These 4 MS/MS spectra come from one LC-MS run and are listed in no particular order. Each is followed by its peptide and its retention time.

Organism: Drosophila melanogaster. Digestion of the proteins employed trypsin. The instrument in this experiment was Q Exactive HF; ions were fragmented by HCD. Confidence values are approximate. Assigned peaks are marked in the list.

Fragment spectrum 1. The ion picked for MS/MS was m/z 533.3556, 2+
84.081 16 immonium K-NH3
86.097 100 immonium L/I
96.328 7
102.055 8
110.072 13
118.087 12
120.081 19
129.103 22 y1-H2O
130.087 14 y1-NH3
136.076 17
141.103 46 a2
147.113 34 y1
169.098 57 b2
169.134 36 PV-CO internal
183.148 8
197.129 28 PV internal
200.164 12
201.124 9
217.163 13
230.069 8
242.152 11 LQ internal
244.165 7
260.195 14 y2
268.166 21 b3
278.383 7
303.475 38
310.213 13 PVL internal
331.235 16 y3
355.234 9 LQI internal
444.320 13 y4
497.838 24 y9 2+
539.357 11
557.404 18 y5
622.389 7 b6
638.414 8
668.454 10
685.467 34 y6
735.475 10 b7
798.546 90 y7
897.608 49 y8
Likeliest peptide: APVLQILAIK - firm, 99%
Eluted at 56.3 min

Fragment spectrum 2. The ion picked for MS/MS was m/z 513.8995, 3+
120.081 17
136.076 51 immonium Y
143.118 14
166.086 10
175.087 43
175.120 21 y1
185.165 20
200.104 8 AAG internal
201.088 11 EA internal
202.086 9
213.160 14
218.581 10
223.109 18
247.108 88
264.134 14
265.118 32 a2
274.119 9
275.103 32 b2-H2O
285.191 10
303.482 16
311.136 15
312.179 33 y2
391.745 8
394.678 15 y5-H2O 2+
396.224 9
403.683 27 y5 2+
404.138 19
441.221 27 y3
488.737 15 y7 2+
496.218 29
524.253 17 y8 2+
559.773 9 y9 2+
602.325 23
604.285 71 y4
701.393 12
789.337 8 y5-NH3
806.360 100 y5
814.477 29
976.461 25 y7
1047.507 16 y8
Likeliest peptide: EYEAAGIW(+15.99)YEHR - good, 90%
Eluted at 38.8 min

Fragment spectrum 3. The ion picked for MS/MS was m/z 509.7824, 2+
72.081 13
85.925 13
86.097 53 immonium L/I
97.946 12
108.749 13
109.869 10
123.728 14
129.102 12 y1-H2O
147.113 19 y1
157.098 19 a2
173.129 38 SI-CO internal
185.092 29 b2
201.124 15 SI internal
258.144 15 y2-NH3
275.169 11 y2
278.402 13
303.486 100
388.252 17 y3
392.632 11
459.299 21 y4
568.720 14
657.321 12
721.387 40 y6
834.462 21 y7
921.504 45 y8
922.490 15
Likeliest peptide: PSIFDALQK - firm, 99%
Eluted at 51.5 min

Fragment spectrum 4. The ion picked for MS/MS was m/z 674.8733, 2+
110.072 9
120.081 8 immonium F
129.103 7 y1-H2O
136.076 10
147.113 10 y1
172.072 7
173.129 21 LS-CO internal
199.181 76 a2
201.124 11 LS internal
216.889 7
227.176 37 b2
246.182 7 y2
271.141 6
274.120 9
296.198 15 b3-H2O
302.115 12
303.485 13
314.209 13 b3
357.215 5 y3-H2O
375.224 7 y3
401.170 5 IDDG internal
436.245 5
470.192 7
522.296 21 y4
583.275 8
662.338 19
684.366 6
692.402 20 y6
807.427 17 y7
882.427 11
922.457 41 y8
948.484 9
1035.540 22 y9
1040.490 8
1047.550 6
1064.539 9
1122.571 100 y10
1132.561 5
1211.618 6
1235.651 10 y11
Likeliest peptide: ILSIDDGIFEVK - firm, 99%
Eluted at 59.7 min